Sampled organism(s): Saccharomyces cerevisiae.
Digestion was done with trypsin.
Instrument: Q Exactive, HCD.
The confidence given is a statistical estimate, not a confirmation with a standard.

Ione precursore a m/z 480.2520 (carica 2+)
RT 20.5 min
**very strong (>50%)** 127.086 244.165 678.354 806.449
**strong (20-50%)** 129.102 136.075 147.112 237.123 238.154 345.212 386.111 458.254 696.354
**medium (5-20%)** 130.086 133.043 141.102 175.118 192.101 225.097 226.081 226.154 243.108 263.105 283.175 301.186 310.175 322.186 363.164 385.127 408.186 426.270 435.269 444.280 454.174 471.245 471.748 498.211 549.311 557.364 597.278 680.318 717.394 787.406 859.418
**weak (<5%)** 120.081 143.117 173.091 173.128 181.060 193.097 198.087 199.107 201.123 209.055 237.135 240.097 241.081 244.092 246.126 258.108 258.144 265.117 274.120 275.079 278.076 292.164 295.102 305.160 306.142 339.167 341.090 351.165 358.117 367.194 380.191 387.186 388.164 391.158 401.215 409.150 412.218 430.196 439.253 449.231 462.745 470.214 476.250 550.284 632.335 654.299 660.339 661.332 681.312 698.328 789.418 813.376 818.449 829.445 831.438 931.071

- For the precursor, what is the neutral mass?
  From (m/z − 1.00728) × 2 we get 958.489 Da.

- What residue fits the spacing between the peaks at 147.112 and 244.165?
  Gap of 97.053 observed, consistent with residue mass 97.053 for proline (P).

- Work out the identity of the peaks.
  [(129.102, "y1-H2O+"), (130.086, "y1-NH3+"), (133.043, "immonium C(cam)"), (147.112, "y1+"), (225.097, "b2-H2O+"), (226.081, "b2-NH3+"), (226.154, "y2-H2O+"), (243.108, "b2+"), (244.165, "y2+"), (345.212, "y3+"), (385.127, "b3-H2O+"), (386.111, "b3-NH3+"), (388.164, "internal NC(cam)L"), (426.270, "y4-H2O+"), (444.280, "y4+"), (471.245, "p-H2O++"), (471.748, "p-H2O++ isotope"), (498.211, "b4-H2O+"), (557.364, "y5+"), (597.278, "b5-H2O+"), (698.328, "b6-H2O+"), (717.394, "y6+"), (831.438, "y7+")]

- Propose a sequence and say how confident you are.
  1. QNC(cam)LVTPK - almost certain

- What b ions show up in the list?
  b2.

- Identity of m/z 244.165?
  The m/z 244.165 peak is y2+, meaning the last 2 residues (PK), charge 1+.

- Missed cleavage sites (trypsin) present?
  No, none.

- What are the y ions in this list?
  y1, y2, y3, y4, y5, y6 and y7.